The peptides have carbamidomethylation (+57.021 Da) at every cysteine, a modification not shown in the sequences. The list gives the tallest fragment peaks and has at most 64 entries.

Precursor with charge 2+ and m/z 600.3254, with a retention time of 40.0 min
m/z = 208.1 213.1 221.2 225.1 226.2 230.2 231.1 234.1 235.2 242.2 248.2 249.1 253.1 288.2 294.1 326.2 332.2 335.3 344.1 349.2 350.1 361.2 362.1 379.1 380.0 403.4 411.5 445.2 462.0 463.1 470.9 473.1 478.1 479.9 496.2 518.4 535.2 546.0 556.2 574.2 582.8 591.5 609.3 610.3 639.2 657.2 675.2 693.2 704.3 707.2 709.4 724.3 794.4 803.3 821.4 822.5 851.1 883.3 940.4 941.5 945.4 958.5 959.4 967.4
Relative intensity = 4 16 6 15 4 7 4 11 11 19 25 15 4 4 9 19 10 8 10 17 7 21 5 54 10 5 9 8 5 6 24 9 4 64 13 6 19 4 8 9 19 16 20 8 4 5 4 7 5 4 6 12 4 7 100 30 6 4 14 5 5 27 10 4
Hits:
* LQHPDIFTTK (99%)
Calculated monoisotopic mass: 1198.6346 Da; Backbone bonds with an ion: 7 of 9; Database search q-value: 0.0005; From protein: Pulcherriminic acid synthase (cypX, O34926); Residues: 53-62; Order not shown by the fragments: L1-Q2, T9-K10
Identified fragments:
821.4  y7+
479.9  y8++
379.1  b3+
822.5  y7+ isotope
958.5  y8+
248.2  y2+
470.9  y8-H2O++
361.2  b3-H2O+
609.3  y5+
242.2  b2+
349.2  y3+
591.5  precursor-H2O++
225.1  b2-NH3+
496.2  y4+
724.3  y6+
380.0  b3+ isotope
332.2  y3-NH3+
959.4  y8+ isotope
411.5  y7++
574.2  b5-NH3+
610.3  y5+ isotope
230.2  y2-H2O+
803.3  y7-H2O+
704.3  b6+

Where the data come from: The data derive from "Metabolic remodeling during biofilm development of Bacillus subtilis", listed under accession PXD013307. The sample was sourced from Bacillus subtilis subsp. subtilis NCIB 3610 = ATCC 6051 = DSM 10. Conditions of this sample: strain: NCIB 3610; material: pellicle biofilm cells; time: 32 h. Proteins were cut into peptides with trypsin. For these spectra the fragmentation method was HCD. Fragments were measured at unit resolution, so match them within 0.5 m/z.